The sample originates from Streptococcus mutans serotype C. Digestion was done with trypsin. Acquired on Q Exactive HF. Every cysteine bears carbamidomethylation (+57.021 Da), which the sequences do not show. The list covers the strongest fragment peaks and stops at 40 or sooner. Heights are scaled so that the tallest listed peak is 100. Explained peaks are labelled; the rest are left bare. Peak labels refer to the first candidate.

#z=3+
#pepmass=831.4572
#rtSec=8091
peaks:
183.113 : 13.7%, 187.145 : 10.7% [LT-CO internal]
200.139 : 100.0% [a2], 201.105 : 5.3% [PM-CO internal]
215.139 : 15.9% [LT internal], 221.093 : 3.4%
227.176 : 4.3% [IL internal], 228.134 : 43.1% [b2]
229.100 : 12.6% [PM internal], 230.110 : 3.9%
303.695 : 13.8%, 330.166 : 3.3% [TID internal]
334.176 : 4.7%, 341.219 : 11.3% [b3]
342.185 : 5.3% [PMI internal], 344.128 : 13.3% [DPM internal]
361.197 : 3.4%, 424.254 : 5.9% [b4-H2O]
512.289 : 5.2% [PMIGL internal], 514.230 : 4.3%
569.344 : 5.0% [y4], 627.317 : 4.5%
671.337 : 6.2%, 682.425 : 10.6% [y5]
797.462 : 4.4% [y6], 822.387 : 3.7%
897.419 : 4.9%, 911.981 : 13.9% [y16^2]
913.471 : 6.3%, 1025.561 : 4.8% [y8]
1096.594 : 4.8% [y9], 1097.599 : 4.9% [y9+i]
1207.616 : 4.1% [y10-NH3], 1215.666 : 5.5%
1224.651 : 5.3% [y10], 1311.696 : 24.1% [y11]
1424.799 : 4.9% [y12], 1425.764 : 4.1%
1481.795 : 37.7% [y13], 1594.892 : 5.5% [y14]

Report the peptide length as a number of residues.
Residues: 22.

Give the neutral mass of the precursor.
2491.350 Da, where the mass equals 3 times (m/z − 1.00728).

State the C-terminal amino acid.
Lysine (K).

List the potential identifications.
#1 NILTIDPMIGLSQADIDLFFKK [near certain]

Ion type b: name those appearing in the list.
b2 and b3.

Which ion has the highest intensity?
The peak at m/z 200.139 is a2: the first 2 residues (NI), charge 1+, minus CO.